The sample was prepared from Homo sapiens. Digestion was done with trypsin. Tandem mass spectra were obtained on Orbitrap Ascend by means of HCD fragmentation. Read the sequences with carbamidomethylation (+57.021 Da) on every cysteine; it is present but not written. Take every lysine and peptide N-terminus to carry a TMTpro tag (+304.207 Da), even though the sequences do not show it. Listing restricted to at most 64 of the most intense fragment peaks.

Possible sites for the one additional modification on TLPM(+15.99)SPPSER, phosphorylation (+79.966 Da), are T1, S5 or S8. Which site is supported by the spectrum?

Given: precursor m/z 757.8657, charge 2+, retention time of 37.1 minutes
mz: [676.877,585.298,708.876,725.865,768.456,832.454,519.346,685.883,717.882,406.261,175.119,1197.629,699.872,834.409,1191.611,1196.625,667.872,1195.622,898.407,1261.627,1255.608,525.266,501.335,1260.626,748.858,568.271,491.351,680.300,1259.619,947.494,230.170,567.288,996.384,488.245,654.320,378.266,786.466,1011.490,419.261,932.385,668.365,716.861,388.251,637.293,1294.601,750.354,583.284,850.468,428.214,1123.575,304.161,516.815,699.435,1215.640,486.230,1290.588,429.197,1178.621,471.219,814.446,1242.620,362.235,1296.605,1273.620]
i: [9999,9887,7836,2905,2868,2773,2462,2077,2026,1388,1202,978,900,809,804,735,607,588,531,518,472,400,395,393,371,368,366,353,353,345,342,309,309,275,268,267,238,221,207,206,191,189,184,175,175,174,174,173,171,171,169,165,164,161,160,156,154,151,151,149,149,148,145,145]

Site: S5. Peptide: TLPM(+15.99)S(+79.97)PPSER. Ion(s) y_4 at 488.245 and y_5 at 585.298: match for S5, no match for S8. Supporting ion data: b_1 at 406.261, b_2 at 519.346 and y_8 at 996.384. Fit: S5, not T1.

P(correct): 99%
Labelled peaks: 175.12 = y_1, 304.16 = y_2, 378.27 = a_1, 406.26 = b_1, 471.22 = y_4-NH3, 488.25 = y_4, 491.35 = a_2, 501.34 = b_2-H2O, 519.35 = b_2, 567.29 = y_5-H2O, 568.27 = y_5-NH3, 585.30 = y_5, 654.32 = y_6-H3PO4, 699.44 = b_4-CH4SO, 708.88 = p-H3PO4(2+), 725.87 = p-CH4SO(2+), 748.86 = p-H2O(2+), 832.45 = b_5-H3PO4, 898.41 = y_8-H3PO4, 932.39 = y_8-CH4SO, 996.38 = y_8, 1011.49 = y_9-H3PO4